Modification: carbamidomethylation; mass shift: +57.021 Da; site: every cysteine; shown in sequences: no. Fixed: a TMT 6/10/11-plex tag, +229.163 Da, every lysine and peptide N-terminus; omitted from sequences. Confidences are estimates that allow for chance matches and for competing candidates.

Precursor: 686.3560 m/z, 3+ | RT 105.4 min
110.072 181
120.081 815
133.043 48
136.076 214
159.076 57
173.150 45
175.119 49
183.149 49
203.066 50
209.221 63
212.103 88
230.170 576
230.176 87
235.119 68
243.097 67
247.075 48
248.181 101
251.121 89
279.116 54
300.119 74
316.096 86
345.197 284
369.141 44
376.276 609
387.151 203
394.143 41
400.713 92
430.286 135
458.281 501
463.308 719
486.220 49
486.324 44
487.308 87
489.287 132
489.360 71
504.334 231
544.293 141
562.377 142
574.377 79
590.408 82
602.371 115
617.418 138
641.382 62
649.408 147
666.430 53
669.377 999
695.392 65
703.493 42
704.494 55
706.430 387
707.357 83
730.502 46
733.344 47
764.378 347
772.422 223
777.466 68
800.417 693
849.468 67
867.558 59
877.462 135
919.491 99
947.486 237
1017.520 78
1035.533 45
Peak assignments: 669.38: b4 | 120.08: imm(F) | 463.31: y2 | 800.42: b5 | 376.28: y1 | 230.17: cleaved tag | 458.28: b2 | 706.43: y5 | 345.20: b1 | 947.49: b6 | 772.42: a5 | 649.41: y4 | 562.38: y3 | 430.29: a2 | 919.49: a6 | 251.12: int(MF-CO) | 212.10: int(PN) | 777.47: y6 | 641.38: a4 | 159.08: int(SA) | 279.12: int(MF) | 203.07: int(DS) | 247.08: int(MD) | 394.14: int(FMD)
First choice: DIPNMFMDSAGSVSK
ID confidence: 99%
Modified residues: only the fixed ones; Calculated mass: 2056.0375 Da; Intensity explained: 65%; Protein: Erlin-2 (ERLIN2, O94905); Position in protein: 300-314; Measured neutral mass: 2056.046 Da

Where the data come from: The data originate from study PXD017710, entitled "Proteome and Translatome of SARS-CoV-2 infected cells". Organism of origin: Homo sapiens. Proteolysis: trypsin. Data were collected with HCD fragmentation on Q Exactive HF.